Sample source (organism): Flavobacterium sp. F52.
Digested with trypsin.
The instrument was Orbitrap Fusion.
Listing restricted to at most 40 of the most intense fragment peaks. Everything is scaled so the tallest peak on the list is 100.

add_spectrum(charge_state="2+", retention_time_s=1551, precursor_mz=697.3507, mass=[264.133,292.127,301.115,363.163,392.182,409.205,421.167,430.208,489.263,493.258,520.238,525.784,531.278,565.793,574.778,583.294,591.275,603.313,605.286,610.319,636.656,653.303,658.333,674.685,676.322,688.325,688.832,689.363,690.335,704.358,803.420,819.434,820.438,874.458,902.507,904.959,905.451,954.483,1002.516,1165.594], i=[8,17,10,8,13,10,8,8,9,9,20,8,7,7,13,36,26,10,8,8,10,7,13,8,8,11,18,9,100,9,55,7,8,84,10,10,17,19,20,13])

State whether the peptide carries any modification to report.
No reportable modification.

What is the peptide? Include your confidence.
VEYQAISDLNNK
Est. probability: 99%
Could also be: nothing close

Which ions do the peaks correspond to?
603.313  y5
690.335  y6
803.420  y7
874.458  y8
1002.516  y9
583.294  y10++
392.182  b3
520.238  b4
591.275  b5
704.358  b6
574.778  y10-NH3++
688.832  precursor-NH3++
264.133  internal YQ-CO
292.127  internal YQ
363.163  internal YQA
421.167  internal EYQ

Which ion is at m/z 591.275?
The peak at m/z 591.275 is the ion b5, which here means the first 5 residues (VEYQA), charge 1+.

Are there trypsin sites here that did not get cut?
No.

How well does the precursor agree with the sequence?
That is an error of -1.2 ppm, since the calculated m/z is 697.3515.